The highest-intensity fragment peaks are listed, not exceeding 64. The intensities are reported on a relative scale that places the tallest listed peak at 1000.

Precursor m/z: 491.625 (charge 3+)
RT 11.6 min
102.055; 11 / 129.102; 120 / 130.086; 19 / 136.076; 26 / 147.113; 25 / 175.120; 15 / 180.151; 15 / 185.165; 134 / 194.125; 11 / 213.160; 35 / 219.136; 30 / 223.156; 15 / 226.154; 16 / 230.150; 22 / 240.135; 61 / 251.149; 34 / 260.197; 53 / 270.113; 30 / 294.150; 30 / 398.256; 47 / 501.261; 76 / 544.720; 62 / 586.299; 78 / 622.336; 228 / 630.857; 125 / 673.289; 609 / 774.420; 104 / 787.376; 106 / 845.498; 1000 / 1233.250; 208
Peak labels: y1 +K 147.113 | y2 +I 260.197 | y7 845.498 | y11²⁺ 630.857 | b2 +LV 213.160 | y1-H2O 129.102 | y1-NH3 130.086 | a2 185.165 | internal LH-CO 223.156 | internal KP 226.154 | internal LH 251.149 | Imm-E 102.055
Best candidate: LVGTEKPHTLHIK (good)
PTMs: none
Explained intensity: 47%
Protein match: Golgi apparatus protein 1 (CHLRE_01g005050v5, A8JFZ2)
Residues: 854-866
Precursor neutral mass: 1471.853 Da
Stretches of unproven order: L1-V2, G3-K6, P7-H11

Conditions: The material is from Chlamydomonas reinhardtii. Conditions of this sample: material: cells, membrane-enriched pellet; treatment: control (UV-B blocked); time: 16 h; medium: High Salt Medium. For digestion, trypsin was used. Run on Q Exactive HF.